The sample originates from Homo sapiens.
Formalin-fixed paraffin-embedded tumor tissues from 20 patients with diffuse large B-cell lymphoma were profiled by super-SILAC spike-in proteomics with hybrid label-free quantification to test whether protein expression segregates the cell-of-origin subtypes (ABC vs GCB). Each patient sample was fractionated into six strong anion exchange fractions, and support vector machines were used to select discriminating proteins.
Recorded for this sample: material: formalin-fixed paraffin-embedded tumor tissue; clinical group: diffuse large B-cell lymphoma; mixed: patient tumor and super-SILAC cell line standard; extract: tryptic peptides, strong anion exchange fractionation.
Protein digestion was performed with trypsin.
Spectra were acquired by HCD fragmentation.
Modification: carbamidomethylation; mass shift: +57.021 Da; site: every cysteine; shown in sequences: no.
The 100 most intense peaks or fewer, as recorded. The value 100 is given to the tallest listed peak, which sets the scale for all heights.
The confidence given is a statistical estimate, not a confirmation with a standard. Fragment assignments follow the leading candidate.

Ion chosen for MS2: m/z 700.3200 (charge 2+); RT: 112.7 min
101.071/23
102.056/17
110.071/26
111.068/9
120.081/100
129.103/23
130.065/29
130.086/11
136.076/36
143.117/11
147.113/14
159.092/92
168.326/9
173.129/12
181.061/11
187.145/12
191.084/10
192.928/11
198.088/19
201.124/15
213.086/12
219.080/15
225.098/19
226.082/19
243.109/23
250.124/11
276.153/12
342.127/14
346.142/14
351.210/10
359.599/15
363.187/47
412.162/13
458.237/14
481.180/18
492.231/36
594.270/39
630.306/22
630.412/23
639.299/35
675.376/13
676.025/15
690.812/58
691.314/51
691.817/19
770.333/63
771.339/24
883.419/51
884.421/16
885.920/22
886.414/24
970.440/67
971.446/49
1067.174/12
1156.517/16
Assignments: 147.113 y(1), 276.153 y(2), 363.187 y(3), 492.231 y(4), 639.299 y(5), 770.333 y(6), 883.419 y(7), 970.440 y(8), 1156.517 y(9), 243.109 b(2), 129.103 y(1)-H2O, 130.086 y(1)-NH3, 225.098 b(2)-H2O, 226.082 b(2)-NH3, 412.162 b(3)-NH3, 101.071 a(1), 690.812 precursor-H2O++, 173.129 int. SI-CO, 201.124 int. SI, 102.056 immonium E, 120.081 immonium F, 159.092 immonium W, 691.314 precursor-H2O++ M+1, 691.817 precursor-H2O++ M+2, 771.339 y(6) M+1, 884.421 y(7) M+1, 971.446 y(8) M+1
Candidate sequences:
#1 QNWSIMFESEK isolated at M+1	0.90
Modified residues: none; Theoretical neutral mass: 1397.6286 Da; Share of listed intensity explained: 66%; Cleavages seen: 9 of 10; Protein's organism: Homo sapiens; Measured neutral mass: 1398.625 Da (M+1 peak)